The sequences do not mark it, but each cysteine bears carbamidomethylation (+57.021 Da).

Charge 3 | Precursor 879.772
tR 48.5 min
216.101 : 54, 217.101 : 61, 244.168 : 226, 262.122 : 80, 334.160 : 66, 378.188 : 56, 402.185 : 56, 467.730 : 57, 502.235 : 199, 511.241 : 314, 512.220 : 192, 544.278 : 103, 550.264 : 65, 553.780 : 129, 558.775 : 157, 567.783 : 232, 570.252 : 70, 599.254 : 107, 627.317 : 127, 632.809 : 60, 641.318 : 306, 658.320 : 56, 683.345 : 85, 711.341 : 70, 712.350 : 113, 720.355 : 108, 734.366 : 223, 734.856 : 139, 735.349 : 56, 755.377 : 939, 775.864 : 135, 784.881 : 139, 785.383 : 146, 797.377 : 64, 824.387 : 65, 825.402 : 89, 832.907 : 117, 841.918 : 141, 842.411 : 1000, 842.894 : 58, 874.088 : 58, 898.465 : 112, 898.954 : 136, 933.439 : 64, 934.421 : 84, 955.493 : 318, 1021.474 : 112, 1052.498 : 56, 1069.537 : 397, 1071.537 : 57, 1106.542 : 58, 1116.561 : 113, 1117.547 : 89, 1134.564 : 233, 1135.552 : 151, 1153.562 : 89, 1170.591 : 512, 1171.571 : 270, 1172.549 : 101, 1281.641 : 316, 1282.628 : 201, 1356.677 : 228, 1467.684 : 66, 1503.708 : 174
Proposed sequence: FNGGGHINHSIFWTNLSPNGGGEPK [99%]
Modified residues: none | Monoisotopic mass: 2636.2520 Da | Matched intensity: 75% | Cleavages seen: 16 of 24 | Protein: Superoxide dismutase [Mn], mitochondrial (SOD2, P04179)
Interpreted peaks: 244.168 -> y_2 | 544.278 -> y_6 | 658.320 -> y_7 | 755.377 -> y_8 | 378.188 -> y_8++ | 842.411 -> y_9 | 955.493 -> y_10 | 1069.537 -> y_11 | 1170.591 -> y_12 | 1356.677 -> y_13 | 262.122 -> b_2 | 570.252 -> b_6 | 683.345 -> b_7 | 797.377 -> b_8 | 934.421 -> b_9 | 467.730 -> b_9++ | 1021.474 -> b_10 | 511.241 -> b_10++ | 1134.564 -> b_11 | 567.783 -> b_11++ | 1281.641 -> b_12 | 641.318 -> b_12++ | 1467.684 -> b_13 | 734.366 -> b_13++ | 784.881 -> b_14++ | 841.918 -> b_15++ | 824.387 -> y_9-H2O | 1052.498 -> y_11-NH3 | 1153.562 -> y_12-NH3 | 502.235 -> b_10-H2O++ | 1116.561 -> b_11-H2O | 1117.547 -> b_11-NH3 | 558.775 -> b_11-H2O++ | 632.809 -> b_12-NH3++ | 775.864 -> b_14-H2O++ | 832.907 -> b_15-H2O++ | 933.439 -> b_17-NH3++ | 874.088 -> p-NH3+++ | 216.101 -> internal TN | 334.160 -> internal FW | 402.185 -> internal WTN | 785.383 -> b_14++ 13C

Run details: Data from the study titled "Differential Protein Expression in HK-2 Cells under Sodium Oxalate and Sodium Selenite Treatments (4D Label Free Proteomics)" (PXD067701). The biological source of the sample is Homo sapiens. Sample conditions: strain: HK-2; material: cells; treatment: sodium oxalate. The proteins underwent trypsin digestion. The instrument in this experiment was Q Exactive; ions were fragmented by HCD.